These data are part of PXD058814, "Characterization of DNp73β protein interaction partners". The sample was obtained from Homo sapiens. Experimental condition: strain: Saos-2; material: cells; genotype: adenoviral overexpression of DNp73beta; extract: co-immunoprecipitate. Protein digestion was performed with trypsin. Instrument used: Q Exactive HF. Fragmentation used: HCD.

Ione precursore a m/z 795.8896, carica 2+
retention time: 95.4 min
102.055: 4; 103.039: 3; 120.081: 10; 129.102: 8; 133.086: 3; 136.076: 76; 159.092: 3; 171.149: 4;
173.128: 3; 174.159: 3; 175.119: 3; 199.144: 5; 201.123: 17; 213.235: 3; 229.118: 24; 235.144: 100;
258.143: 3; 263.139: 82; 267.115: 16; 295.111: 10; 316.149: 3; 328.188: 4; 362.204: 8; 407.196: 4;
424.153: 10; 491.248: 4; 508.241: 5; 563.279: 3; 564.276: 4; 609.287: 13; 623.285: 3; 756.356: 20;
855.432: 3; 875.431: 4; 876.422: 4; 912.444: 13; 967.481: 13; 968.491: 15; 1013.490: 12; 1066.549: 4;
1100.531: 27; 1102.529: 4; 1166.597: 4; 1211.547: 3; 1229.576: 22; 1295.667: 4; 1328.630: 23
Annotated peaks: y3 (407.196) | y4 (508.241) | y5 (609.287) | y6 (756.356) | y7 (855.432) | y8 (912.444) | y9 (1013.490) | y10 (1100.531) | y11 (1229.576) | y12 (1328.630) | b2 (263.139) | b3 (362.204) | b4 (491.248) | y1-H2O (129.102) | y2-H2O (258.143) | y11-H2O (1211.547) | a2 (235.144) | internal VV-CO (171.149) | internal VV (199.144) | internal VE-CO (201.123) | internal VE (229.118) | internal VES (316.149) | internal VVE (328.188) | Imm-E (102.055) | Imm-F (120.081) | Imm-Y (136.076)
Top hit: YVVESTGVFTTMEK
Confidence: high
Modified residues: none | Molecular formula: C71H111N15O24S | Calculated mass: 1589.7647 Da | Error: -0.0 ppm | Order taken from the database: Y1-V2, M12-K14